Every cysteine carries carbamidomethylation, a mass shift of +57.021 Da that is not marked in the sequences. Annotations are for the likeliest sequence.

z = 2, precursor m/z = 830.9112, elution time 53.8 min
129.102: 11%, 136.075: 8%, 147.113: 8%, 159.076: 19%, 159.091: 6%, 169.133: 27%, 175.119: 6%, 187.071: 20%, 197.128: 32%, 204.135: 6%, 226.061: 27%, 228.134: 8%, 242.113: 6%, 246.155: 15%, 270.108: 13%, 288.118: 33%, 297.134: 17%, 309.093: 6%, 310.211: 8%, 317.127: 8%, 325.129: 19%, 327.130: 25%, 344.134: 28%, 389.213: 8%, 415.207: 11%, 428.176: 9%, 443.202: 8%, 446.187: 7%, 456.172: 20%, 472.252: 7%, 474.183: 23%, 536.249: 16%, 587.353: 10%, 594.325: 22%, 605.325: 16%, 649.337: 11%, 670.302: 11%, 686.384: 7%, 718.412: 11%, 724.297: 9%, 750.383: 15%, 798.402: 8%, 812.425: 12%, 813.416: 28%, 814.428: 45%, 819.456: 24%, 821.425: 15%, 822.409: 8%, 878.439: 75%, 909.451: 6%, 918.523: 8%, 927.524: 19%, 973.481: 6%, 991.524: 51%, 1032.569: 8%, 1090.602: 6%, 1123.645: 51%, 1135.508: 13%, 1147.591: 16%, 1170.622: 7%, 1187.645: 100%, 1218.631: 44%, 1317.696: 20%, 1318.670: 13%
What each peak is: 1187.645 y12, 878.439 y9, 991.524 y10, 1123.645 y12-CH4SO, 288.118 b3, 197.128 PV internal, 169.133 PV-CO internal, 327.130 b4-H2O, 474.183 b5, 594.325 y12^2+, 456.172 b5-H2O, 187.071 b2, 927.524 y10-CH4SO, 159.076 a2, 536.249 y5, 821.425 y8, 750.383 y7, 270.108 b3-H2O, 670.302 b7, 649.337 y6, 129.102 y1-H2O, 310.211 PVI internal, 389.213 y4, 147.113 y1, 472.252 y5-CH4SO, 1170.622 y12-NH3, 446.187 a5, 686.384 y7-CH4SO, 204.135 y2
First choice: DATGEPVIGATIM[Oxidation]ANGK, confident
Monoisotopic mass: 1659.8138 Da
Precursor error: -3.6 ppm
Share of listed intensity explained: 57%
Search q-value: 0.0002
Source protein: Outer membrane protein (PBR_0332, D8DXY3)
Location: 38-54
Taxon: Segatella baroniae
Order taken from the database: D1-A2, G4-E5, P6-V7, A14-N15

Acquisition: Sample origin: Segatella baroniae B14. The sample: strain: B14; material: cells; medium: M2-B. Proteolysis was carried out with trypsin. Mass spectrometer: Q Exactive HF. Fragmentation method: HCD.